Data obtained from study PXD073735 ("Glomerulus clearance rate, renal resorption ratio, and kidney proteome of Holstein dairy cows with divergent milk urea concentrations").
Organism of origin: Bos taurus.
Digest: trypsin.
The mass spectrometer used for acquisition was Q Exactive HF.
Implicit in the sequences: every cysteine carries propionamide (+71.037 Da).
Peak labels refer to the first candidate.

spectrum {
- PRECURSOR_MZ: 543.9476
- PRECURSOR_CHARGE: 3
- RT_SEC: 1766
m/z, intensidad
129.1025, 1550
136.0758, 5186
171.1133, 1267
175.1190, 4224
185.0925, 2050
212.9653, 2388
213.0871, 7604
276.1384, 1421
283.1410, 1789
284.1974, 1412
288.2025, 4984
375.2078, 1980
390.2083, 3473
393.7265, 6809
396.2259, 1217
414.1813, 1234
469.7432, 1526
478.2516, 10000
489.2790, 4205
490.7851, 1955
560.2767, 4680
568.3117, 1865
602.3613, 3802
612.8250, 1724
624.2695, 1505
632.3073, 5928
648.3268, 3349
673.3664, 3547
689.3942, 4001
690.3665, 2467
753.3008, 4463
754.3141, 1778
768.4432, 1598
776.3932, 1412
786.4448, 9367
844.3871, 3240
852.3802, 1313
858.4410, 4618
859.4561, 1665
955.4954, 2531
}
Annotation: [(175.1190, "y1"), (390.2083, "y3"), (489.2790, "y4"), (602.3613, "y5"), (689.3942, "y6"), (786.4448, "y7"), (393.7265, "y7 2+"), (276.1384, "b2"), (375.2078, "b3"), (632.3073, "b6"), (844.3871, "b8"), (768.4432, "y7-H2O"), (568.3117, "b6-CH4SO"), (414.1813, "b8-NH3 2+")]
Possible identities:
* M[Oxidation]KVAADPDPSLVSQR (secure)
Molecular formula: C68H116N20O24S | Calculated mass: 1628.8192 Da | Mass error: +1.1 ppm | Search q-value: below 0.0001 | Protein: Inositol oxygenase (MIOX, A7MBE4) | Measured neutral mass: 1628.821 Da | Order not shown by the fragments: M1-K2, A4-D6, P7-D8, S13-Q14